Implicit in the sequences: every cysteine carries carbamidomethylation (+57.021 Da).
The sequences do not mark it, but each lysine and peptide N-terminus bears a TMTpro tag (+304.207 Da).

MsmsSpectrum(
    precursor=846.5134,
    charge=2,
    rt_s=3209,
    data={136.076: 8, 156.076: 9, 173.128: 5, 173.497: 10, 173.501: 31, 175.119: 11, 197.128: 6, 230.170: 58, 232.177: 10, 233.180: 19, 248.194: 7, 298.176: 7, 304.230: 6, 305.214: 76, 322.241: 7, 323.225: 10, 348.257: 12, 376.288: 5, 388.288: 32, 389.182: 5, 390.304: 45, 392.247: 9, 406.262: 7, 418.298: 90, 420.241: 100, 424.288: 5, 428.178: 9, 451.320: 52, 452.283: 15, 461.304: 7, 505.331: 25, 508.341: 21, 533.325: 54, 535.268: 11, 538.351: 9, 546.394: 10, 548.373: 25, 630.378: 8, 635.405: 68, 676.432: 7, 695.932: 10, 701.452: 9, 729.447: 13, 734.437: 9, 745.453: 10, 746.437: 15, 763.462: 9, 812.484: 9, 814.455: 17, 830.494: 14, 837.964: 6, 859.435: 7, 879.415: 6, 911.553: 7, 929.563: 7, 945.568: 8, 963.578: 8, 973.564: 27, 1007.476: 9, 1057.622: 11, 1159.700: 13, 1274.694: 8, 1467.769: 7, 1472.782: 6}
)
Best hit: DIPVTVQPSK
Certainty: 99%
Modified residues: only the fixed ones; Monoisotopic mass: 1691.0115 Da; Precursor error: +0.5 ppm; Source protein: TP53-binding protein 1 (Tp53bp1, F1M842); Location: 240-249; Organism: Rattus norvegicus; Order taken from the database: none
Peak labels: 420.241: b1; 305.214: intact tag; 635.405: y3; 533.325: b2; 451.320: y1; 505.331: a2; 746.437: y4-NH3; 830.494: b5; 1159.700: y8; 729.447: b4; 1057.622: b7; 745.453: y4-H2O; 392.247: a1; 763.462: y4; 701.452: a4; 812.484: b5-H2O; 538.351: y2; 630.378: b3; 963.578: y6; 945.568: y6-H2O; 929.563: b6; 298.176: internal-PVT; 911.553: b6-H2O

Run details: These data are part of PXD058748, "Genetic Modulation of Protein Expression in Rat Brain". The sample analysed here came from Rattus norvegicus. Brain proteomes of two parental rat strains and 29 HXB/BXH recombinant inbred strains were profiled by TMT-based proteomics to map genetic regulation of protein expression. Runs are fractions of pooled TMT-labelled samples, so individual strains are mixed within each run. The sample: material: whole brain. The proteins were cleaved with trypsin. Setup: Orbitrap Fusion, HCD.